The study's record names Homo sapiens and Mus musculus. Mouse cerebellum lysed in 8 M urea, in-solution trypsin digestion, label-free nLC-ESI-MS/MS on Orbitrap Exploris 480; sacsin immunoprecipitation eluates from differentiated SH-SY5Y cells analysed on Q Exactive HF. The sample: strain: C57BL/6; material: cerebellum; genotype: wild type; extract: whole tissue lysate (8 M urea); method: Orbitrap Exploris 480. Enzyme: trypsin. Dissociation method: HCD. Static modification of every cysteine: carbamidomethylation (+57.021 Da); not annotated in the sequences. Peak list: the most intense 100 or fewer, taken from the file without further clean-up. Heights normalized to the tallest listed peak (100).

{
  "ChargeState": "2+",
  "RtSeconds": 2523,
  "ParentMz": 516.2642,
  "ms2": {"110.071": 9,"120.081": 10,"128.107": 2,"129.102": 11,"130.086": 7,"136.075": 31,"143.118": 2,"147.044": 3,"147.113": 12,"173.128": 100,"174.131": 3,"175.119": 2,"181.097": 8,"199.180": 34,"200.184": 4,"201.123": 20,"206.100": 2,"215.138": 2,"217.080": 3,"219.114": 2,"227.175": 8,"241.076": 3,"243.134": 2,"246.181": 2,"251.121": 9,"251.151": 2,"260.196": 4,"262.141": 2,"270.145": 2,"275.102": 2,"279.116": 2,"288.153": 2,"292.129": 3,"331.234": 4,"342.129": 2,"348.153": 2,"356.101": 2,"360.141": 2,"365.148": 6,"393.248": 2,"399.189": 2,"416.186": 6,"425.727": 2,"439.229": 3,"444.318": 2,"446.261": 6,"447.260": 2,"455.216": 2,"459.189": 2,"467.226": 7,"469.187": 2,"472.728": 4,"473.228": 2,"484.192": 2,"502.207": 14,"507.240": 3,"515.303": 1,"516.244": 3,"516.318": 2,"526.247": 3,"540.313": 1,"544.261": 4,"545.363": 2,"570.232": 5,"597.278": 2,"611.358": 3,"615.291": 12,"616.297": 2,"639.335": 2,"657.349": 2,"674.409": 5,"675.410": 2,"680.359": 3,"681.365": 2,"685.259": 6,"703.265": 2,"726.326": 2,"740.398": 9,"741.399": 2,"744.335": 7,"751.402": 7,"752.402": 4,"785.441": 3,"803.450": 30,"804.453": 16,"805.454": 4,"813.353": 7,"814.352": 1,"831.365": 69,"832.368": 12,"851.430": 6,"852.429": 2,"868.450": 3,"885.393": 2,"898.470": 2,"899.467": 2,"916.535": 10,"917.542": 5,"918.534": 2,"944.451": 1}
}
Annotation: 147.113 = y1 +K, 246.181 = y2 +V, 393.248 = y3 +F, 540.313 = y4 +F, 611.358 = y5 +A, 740.398 = y6 +E, 868.450 = y7 +Q, 292.129 = b2 +YQ, 129.102 = y1-H2O, 130.086 = y1-NH3, 851.430 = y7-NH3, 425.727 = y7-H2O^2, 275.102 = b2-NH3, 120.081 = immonium F, 136.075 = immonium Y, 741.399 = y6 13C, 852.429 = y7-NH3 13C
Sequences that fit:
1. YQEAFFVK	confident, 99%
PTMs: none
Chemical formula: C51H70N10O13
Error: +1.4 ppm
Bonds covered: 7 of 7
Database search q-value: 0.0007
Measured neutral mass: 1030.514 Da
Residues the ladder does not order: none
Another precursor seems to contribute: IIEETLALK/2 at m/z 515.31, with 227.175 = b2, 260.196 = y2, 331.234 = y3, 444.318 = y4, 545.363 = y5, 674.409 = y6, 803.450 = y7, 916.535 = y8